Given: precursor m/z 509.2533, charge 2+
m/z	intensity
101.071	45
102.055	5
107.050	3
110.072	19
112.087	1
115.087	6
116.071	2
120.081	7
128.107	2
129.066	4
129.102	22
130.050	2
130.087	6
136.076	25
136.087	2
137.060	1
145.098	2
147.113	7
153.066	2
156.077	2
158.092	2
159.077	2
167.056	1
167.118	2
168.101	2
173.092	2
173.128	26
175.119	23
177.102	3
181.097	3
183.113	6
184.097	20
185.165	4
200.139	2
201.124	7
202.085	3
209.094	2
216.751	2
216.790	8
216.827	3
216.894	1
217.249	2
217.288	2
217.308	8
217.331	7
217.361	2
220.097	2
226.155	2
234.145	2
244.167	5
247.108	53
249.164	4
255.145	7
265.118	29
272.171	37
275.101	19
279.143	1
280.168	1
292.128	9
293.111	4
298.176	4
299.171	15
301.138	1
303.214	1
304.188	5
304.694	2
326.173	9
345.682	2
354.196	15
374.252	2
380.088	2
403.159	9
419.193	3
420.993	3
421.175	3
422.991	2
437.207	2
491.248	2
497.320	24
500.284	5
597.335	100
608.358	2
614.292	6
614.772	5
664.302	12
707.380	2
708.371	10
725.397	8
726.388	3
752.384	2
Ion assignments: y1 at 175.119, y2 at 272.171, y3 at 500.284, y4 at 597.335, y4^2 at 299.171, y5 at 725.397, b2 at 293.111, b3 at 421.175, y1-NH3 at 158.092, y2-NH3 at 255.145, y5-NH3 at 708.371, b2-H2O at 275.101, b3-H2O at 403.159, a1 at 102.055, a2 at 265.118, YQ internal at 292.128, PK[Succinyl]-CO internal at 298.176, PK[Succinyl] internal at 326.173, immonium Q at 101.071, immonium R-NH3 at 112.087, immonium Y at 136.076
Rank 1: EYQPK[Succinyl]PR, near certain, 99%
Molecular formula: C45H68N12O15 | Monoisotopic mass: 1016.4927 Da | Mass error: -0.7 ppm | Explained intensity: 49% | Bonds covered: 5 of 6 | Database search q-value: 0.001 | Species: Mus musculus | Observed mass: 1016.492 Da | Order not shown by the fragments: E1-Y2

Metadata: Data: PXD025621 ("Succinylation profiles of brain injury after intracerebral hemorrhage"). Source species: Mus musculus. The study asks how lysine succinylation of brain proteins changes after intracerebral hemorrhage in mice. Hemorrhage was induced by collagenase injection into the left striatum, with saline-injected sham controls. Brain tissue was taken 3 days later for label-free quantitative succinylproteomics, with three biological replicates per group. Sample conditions: strain: C57BL/6; material: brain tissue; treatment: sham (saline injection); time: 3 days after surgery; extract: succinyllysine-enriched peptides. The digestion used trypsin. Spectra were acquired by HCD fragmentation; the instrument was Q Exactive HF.